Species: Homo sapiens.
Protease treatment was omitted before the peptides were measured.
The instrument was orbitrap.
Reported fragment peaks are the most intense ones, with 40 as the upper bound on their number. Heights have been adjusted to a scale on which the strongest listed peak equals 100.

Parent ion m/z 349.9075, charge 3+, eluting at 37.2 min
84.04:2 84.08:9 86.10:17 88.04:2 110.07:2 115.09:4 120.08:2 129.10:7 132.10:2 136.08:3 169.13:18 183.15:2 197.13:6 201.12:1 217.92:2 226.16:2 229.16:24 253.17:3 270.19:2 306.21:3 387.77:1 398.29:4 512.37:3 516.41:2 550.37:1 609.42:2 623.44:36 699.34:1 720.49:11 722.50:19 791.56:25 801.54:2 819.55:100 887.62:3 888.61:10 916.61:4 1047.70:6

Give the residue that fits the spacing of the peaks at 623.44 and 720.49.
The spacing of 97.05 matches proline (P), whose residue mass is 97.05.

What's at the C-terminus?
L/I, that is, leucine or isoleucine.

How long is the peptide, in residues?
Residues: 9.

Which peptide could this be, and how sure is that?
LRKPKPVPL - 99%

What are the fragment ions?
84.08 is K-NH3 immonium, 86.10 is L/I immonium, 132.10 is y(1), 169.13 is internal PV-CO, 197.13 is internal PV, 226.16 is internal KP, 229.16 is y(2), 253.17 is b(2)-NH3, 270.19 is b(2), 398.29 is b(3), 623.44 is b(5), 720.49 is b(6), 888.61 is a(8), 916.61 is b(8), 1047.70 is p

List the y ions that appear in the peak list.
y1 and y2.

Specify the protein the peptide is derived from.
Transforming acidic coiled-coil-containing protein 1 (TACC1, O75410), residues 230 to 238.

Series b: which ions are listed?
b2, b3, b5, b6 and b8.